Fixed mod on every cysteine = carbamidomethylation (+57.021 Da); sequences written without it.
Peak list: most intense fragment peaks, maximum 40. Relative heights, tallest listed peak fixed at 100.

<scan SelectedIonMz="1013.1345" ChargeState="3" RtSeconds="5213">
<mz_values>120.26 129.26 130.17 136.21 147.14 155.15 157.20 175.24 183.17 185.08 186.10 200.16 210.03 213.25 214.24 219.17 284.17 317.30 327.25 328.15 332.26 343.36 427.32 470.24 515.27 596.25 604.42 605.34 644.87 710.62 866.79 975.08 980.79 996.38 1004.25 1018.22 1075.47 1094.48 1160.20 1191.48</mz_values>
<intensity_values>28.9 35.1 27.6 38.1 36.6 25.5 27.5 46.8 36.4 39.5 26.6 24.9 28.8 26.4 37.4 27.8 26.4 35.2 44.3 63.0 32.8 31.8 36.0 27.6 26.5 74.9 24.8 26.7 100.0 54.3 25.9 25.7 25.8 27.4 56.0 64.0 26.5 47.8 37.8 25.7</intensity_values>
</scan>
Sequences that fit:
#1 AFDLGITHFDLANNYGPPPGSAECNFGR (0.90)
Theoretical neutral mass: 3036.3825 Da; Bonds covered: 8 of 27; Residues the ladder does not order: A1-F2, D3-F9, D10-G16, P19-S21, A22-E23, C24-G27
Assignments:
120.26: immonium F
136.21: immonium Y
157.20: y1-H2O
175.24: y1
214.24: y2-H2O
219.17: b2
327.25: y5(2+)
427.32: y7(2+)
596.25: y11(2+)
644.87: y12(2+)
1018.22: y19(2+)
1094.48: y10
1191.48: y11

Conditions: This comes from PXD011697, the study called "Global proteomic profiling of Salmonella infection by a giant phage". Organism(s): Salmonella phage SPN3US. Sample details: material: cells; medium: M9CA medium with glucose. The enzyme used for digestion was trypsin. Recorded on Orbitrap Fusion Lumos. Fragment m/z values are accurate only to about 0.5.